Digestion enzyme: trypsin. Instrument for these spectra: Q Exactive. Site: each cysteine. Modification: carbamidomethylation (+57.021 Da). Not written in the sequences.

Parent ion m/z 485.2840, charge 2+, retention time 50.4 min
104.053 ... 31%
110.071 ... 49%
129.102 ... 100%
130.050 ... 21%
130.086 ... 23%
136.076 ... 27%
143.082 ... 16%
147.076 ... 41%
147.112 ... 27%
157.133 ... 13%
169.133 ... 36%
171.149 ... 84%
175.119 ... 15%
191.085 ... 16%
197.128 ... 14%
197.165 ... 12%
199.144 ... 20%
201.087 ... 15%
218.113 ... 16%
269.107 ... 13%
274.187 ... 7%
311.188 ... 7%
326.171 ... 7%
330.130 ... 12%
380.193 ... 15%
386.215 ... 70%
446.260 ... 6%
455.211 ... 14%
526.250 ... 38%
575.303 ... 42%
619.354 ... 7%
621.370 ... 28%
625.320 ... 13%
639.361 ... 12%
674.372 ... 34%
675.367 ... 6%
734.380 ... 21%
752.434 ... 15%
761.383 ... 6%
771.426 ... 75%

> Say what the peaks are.
129.102 y1-18, 130.086 y1-17, 147.112 y1, 171.149 a2, 199.144 b2, 326.171 internal-PVE, 330.130 internal-EEA, 386.215 y7^2, 446.260 y4, 455.211 internal-PVEE, 526.250 internal-PVEEA, 575.303 y5, 625.320 internal-PVEEAV, 674.372 y6, 771.426 y7

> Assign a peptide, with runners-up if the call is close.
1. VVPVEEAVK (almost certain, 99%)

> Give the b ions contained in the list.
b2.

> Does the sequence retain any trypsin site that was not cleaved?
None were missed.

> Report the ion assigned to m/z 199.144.
The ion b2 accounts for m/z 199.144: the first 2 residues (VV), charge 1+.